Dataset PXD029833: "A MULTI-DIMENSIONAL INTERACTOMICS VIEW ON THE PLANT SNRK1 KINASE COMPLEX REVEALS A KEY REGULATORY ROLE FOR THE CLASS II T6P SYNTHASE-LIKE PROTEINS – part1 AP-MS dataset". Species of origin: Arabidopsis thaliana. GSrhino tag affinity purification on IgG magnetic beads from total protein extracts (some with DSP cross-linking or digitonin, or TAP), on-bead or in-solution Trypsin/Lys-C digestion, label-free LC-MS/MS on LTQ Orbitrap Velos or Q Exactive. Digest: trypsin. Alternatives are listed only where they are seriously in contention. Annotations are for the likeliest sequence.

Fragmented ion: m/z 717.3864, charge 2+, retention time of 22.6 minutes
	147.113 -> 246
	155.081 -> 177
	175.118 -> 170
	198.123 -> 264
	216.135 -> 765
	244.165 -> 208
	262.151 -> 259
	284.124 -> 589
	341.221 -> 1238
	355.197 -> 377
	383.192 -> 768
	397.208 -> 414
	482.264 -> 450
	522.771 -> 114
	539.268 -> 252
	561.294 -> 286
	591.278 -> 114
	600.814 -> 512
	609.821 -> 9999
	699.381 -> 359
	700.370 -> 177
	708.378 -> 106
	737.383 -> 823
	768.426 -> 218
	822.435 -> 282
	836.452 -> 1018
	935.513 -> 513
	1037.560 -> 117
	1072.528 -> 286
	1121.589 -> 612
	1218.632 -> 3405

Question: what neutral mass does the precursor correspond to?
1432.758 Da; that is (m/z − 1.00728) times 2.

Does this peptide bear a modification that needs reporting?
No, there is none to report.

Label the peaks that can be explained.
{"y1": 147.113, "y3": 397.208, "y6": 737.383, "y7": 836.452, "y8": 935.513, "y10": 1121.589, "y10^2": 561.294, "y11": 1218.632, "y11^2": 609.821, "b2": 216.135, "b10": 1037.560, "y5-18": 591.278, "y11-18^2": 600.814, "b2-18": 198.123, "p-18^2": 708.378, "int. PG": 155.081, "int. PGE": 284.124, "int. PGEV": 383.192, "int. PGEVV": 482.264}

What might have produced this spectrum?
SKPGEVVKPDSYK
Confidence in the match: confident

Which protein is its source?
Chaperone protein dnaJ 2 (ATJ2, P42825), residues 304 to 316.